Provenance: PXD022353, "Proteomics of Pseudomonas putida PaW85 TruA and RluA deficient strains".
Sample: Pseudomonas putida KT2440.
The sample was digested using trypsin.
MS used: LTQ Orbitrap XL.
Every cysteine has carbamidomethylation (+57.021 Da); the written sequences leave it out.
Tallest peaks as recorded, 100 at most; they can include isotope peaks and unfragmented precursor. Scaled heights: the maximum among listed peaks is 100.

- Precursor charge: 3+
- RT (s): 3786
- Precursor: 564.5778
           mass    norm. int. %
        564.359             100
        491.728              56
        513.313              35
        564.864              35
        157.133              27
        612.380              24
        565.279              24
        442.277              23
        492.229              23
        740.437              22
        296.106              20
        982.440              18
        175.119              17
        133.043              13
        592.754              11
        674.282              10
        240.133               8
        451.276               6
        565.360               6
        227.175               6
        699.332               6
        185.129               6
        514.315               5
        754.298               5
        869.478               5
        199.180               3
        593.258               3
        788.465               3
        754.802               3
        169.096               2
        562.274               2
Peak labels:
133.043 imm(C(cam))
157.133 a2
169.096 PA internal
175.119 y1
185.129 b2
491.728 y8++
492.229 y8++ 13C
562.274 y4
592.754 y10++
593.258 y10++ 13C
674.282 y11++
699.332 y5
754.298 y12++
754.802 y12++ 13C
982.440 y8
Interpretation: LACYSDPADHYSHR - very strong
Modifications: only the fixed ones
Chemical formula: C72H102N22O24S
Intensity explained: 38%
Source protein: Stringent starvation protein A (sspA, Q88N92)
Residues the ladder does not order: L1-A2, S5-D6, P7-D9, Y11-H13
Looks chimeric with: VSAEQVAPVAR (2+), giving y4 442.277, y5 513.313, y6 612.380, y7 740.437, y8 869.478